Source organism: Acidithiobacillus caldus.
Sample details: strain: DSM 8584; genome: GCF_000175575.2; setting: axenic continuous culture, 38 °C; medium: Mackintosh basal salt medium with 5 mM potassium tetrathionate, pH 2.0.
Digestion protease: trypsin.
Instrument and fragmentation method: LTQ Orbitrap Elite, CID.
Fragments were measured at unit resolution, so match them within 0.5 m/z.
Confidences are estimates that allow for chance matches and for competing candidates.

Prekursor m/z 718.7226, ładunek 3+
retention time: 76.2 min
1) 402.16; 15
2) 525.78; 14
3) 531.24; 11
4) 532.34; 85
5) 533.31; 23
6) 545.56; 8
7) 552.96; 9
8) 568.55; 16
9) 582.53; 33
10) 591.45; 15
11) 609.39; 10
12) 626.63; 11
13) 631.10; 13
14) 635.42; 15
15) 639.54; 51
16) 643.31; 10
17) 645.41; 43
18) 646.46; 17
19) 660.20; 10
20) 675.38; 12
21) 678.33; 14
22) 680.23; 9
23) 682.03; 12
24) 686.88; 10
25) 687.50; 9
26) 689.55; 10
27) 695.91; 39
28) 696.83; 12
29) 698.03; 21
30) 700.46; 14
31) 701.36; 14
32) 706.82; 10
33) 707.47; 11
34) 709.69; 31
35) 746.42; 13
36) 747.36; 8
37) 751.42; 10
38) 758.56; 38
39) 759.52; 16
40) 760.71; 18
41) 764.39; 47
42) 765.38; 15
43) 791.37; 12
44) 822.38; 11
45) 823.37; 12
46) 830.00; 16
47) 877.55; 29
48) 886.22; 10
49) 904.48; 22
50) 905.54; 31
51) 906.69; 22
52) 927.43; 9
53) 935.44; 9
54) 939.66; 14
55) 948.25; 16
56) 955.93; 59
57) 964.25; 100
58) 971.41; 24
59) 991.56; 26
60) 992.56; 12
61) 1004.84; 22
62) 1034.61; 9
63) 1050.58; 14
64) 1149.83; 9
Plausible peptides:
1. LNPRPEDIDLNLEDFLLK | 99%
Formula: C97H156N24O31; Matched intensity: 39%; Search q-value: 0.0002; Measured neutral mass: 2153.146 Da; Stretches of unproven order: L1-N2, P3-E6, D14-L16
Annotated peaks: 525.78 [b9++], 552.96 [y9++], 582.53 [b10++], 635.42 [y5], 639.54 [b11++], 695.91 [b12++], 707.47 [b6], 746.42 [y6-H2O], 760.71 [b13++], 764.39 [y6], 765.38 [y6 isotope], 822.38 [b7], 877.55 [y7], 935.44 [b8], 948.25 [b16++], 964.25 [y16++], 991.56 [y8], 992.56 [y8 isotope], 1004.84 [b17++], 1050.58 [b9]